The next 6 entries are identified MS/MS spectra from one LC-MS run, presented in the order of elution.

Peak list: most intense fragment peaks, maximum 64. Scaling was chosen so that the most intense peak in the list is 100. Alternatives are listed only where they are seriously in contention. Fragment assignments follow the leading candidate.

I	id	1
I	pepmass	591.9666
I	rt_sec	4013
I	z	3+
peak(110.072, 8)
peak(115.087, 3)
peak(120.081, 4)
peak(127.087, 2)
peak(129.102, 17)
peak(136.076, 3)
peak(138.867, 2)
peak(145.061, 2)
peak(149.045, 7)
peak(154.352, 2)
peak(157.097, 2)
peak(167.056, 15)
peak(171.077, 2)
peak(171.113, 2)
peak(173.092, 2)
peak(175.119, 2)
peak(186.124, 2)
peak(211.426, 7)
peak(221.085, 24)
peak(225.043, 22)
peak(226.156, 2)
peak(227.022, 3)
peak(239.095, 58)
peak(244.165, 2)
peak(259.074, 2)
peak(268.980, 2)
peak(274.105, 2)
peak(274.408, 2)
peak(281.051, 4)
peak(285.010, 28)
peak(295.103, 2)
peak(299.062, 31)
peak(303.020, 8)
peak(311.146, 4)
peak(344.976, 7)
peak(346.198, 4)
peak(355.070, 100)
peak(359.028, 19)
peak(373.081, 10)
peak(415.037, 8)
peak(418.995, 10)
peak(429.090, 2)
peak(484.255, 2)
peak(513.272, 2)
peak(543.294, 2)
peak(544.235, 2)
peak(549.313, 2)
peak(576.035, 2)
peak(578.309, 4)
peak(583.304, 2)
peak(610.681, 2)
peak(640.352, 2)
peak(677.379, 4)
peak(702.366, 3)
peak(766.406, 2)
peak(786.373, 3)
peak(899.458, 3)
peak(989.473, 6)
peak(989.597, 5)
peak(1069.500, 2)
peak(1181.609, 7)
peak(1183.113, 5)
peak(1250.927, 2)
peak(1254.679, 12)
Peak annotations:
* 543.294 = y5
* 786.373 = y7 +QD
* 899.458 = y8 +L
* 578.309 = y11^2 +AGK
* 1254.679 = y12 +V
* 677.379 = y13^2 +V
* 145.061 = b2 +GS
* 274.105 = b3 +E
Proposed sequence: GSEM[Oxidation]VVAGKLQDRGPDV [90%]
Cleavages seen: 8 of 16

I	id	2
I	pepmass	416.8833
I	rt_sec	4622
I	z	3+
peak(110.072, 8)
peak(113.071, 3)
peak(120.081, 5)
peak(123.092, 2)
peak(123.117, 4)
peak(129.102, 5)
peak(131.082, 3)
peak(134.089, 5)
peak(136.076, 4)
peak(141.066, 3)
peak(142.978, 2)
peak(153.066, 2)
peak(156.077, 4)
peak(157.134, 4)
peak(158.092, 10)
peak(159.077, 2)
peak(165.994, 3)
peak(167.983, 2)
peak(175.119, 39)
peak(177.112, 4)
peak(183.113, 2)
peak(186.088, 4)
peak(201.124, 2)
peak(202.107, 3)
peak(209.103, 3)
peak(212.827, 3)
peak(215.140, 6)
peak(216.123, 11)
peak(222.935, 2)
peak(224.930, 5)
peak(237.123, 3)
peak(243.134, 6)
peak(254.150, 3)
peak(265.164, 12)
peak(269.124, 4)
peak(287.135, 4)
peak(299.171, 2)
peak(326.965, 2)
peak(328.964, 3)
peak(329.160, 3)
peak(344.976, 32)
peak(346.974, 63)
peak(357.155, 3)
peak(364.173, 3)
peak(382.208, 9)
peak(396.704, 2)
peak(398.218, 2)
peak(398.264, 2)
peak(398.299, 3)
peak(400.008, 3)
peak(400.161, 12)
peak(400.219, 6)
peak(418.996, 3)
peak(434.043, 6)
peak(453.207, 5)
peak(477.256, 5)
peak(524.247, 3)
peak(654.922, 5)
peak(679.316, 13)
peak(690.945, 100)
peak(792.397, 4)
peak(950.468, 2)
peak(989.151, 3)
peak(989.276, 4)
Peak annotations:
* 156.077 = y1 +H
* 364.173 = y3 +HA
* 477.256 = y4 +L
* 679.316 = y6 +SD
* 792.397 = y7 +L
* 396.704 = y7^2
* 950.468 = y9 +SA
* 186.088 = b2 +NA
* 299.171 = b3 +L
* 209.103 = y2-H2O
* 158.092 = a2
* 110.072 = imm H
Proposed sequence: NALSALSDLHAH [90%]
Cleavages seen: 7 of 11

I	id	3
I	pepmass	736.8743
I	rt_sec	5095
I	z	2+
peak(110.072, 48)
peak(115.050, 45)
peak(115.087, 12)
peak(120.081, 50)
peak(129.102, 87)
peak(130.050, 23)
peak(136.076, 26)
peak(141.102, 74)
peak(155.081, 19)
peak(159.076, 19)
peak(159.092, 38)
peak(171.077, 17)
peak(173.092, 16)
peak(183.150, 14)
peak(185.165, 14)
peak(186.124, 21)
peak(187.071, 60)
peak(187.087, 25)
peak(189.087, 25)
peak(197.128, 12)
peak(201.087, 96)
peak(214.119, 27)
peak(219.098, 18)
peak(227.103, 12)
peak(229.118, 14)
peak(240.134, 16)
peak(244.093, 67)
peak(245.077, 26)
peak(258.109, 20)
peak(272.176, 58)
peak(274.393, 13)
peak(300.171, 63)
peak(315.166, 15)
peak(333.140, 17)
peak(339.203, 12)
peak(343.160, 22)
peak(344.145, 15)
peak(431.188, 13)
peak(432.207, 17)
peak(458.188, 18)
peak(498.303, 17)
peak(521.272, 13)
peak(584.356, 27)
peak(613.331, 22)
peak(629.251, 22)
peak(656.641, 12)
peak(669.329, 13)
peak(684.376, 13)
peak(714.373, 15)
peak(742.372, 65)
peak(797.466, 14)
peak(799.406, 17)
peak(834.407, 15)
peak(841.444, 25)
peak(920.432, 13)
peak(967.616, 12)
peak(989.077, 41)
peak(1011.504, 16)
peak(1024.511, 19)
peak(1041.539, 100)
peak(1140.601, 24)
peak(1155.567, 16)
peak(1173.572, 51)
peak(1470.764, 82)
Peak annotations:
* 219.098 = y2 +EA
* 333.140 = y4 +GG
* 432.207 = y5 +V
* 1173.572 = y12
* 300.171 = b2 +LW
* 584.356 = b5 +GKV
* 797.466 = b7 +NV
* 1041.539 = b9 +DE
* 521.272 = b9^2
* 1140.601 = b10 +V
* 201.087 = y2-H2O
* 258.109 = y3-H2O
* 1155.567 = y12-H2O
* 1024.511 = b9-NH3
* 272.176 = a2
* 214.119 = internal VGG
* 244.093 = internal GGE
* 343.160 = internal EVGG
* 344.145 = internal VDE
* 458.188 = internal NVDE
* 159.092 = imm W
Proposed sequence: LWGKVNVDEVGGEA [90%]
Cleavages seen: 6 of 13

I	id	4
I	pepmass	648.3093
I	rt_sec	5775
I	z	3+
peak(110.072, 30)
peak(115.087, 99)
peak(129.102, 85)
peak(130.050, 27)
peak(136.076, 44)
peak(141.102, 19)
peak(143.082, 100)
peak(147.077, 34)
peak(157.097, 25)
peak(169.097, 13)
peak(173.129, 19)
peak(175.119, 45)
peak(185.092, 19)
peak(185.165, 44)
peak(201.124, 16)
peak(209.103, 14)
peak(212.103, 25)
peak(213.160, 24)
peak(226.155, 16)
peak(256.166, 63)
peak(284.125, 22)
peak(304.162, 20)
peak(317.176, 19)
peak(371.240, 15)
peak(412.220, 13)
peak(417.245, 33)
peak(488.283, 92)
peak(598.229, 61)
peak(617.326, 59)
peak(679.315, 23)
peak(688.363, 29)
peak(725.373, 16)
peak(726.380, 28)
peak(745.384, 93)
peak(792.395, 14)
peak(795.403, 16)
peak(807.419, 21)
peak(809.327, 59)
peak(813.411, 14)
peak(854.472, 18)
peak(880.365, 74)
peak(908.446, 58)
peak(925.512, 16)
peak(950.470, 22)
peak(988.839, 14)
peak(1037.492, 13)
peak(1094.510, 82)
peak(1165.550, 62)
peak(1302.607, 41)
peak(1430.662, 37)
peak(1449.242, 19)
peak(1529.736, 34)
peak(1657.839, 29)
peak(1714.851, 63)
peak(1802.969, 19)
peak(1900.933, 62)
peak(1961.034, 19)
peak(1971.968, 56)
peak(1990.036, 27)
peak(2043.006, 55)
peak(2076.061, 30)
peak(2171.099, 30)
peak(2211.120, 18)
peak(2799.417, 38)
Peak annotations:
* 679.315 = y6
* 792.395 = y7 +L
* 950.470 = y9 +SA
* 598.229 = b5
* 809.327 = b7 +PN
* 880.365 = b8 +A
* 209.103 = y2-H2O
* 110.072 = imm H
Proposed sequence: HVDDMPNALSALSDLHAH [90%]
Cleavages seen: 6 of 17

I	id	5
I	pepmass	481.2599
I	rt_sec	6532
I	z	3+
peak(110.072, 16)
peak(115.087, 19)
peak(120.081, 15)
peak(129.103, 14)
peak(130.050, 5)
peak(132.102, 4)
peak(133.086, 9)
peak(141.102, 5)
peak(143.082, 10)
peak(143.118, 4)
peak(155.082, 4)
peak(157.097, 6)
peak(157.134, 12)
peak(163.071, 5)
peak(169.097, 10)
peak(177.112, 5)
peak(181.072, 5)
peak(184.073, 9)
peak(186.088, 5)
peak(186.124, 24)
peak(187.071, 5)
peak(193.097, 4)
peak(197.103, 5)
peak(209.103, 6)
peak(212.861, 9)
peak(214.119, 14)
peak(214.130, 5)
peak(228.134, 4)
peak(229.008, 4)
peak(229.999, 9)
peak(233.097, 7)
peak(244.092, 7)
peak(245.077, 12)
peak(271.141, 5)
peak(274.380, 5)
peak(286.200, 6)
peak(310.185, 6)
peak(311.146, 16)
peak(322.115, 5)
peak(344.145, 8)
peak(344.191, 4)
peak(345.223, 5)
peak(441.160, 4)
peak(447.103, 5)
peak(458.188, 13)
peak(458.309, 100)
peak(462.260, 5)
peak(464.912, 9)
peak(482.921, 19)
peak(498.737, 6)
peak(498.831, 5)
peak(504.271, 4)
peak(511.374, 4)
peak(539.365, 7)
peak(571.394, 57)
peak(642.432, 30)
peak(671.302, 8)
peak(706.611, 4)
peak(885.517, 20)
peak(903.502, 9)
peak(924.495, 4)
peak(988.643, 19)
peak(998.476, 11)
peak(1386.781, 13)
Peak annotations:
* 132.102 = y1 +L
* 458.309 = y4 +GRL
* 571.394 = y5 +L
* 286.200 = y5^2
* 642.432 = y6 +A
* 885.517 = y9 +GGE
* 214.119 = b2 +NV
* 458.188 = b4 +DE
* 671.302 = b7 +VGG
* 441.160 = b4-NH3
* 186.124 = a2
* 129.103 = internal VG-CO
* 157.097 = internal VG
* 187.071 = internal GE
* 214.130 = internal GR
* 244.092 = internal GGE
* 245.077 = internal DE
* 344.145 = internal VDE
Proposed sequence: NVDEVGGEALGRLL [99%]
Cleavages seen: 8 of 13

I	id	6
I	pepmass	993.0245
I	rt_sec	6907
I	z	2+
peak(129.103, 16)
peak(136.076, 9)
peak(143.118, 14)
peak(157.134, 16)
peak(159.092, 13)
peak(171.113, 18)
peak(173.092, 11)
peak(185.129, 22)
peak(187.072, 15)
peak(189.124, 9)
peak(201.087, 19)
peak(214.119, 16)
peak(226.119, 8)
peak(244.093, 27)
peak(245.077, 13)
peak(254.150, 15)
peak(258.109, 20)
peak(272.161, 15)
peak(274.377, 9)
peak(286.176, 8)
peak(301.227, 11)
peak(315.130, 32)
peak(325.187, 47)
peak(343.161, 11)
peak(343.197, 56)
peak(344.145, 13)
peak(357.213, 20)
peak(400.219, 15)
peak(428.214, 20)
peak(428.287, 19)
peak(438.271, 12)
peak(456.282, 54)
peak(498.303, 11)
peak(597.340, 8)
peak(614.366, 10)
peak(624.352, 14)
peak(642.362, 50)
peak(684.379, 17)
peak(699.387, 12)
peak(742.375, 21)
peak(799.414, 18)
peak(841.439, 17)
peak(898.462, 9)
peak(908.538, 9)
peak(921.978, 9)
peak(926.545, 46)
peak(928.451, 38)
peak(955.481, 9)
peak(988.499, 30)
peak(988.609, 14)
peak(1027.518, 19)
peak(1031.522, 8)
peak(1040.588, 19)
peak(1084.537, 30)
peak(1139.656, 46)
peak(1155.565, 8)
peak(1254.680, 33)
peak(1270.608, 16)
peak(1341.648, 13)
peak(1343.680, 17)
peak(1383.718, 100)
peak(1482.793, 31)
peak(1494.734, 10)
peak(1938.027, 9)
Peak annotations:
* 189.124 = y2 +LG
* 1343.680 = y14
* 171.113 = b2 +AV
* 272.161 = b3 +T
* 343.197 = b4 +A
* 456.282 = b5 +L
* 642.362 = b6 +W
* 699.387 = b7 +G
* 926.545 = b9 +KV
* 1040.588 = b10 +N
* 1139.656 = b11 +V
* 1254.680 = b12 +D
* 1383.718 = b13 +E
* 1482.793 = b14 +V
* 428.214 = y5-H2O
* 254.150 = b3-H2O
* 325.187 = b4-H2O
* 438.271 = b5-H2O
* 624.352 = b6-H2O
* 908.538 = b9-H2O
* 143.118 = a2
* 428.287 = a5
* 614.366 = a6
* 157.134 = internal AL-CO
* 173.092 = internal TA
* 185.129 = internal AL
* 187.072 = internal GE
* 201.087 = internal EA
* 214.119 = internal VN
* 244.093 = internal GGE
* 245.077 = internal DE
* 258.109 = internal GEA
* 286.176 = internal TAL
* 315.130 = internal GGEA
* 343.161 = internal EVGG
* 344.145 = internal VDE
* 159.092 = imm W
Proposed sequence: AVTALWGKVNVDEVGGEALG [99%]
Cleavages seen: 13 of 19

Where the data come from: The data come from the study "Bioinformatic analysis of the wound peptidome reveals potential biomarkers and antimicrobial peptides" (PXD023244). Sampled organism(s): Homo sapiens. Which protease was used? None; the peptides were measured undigested.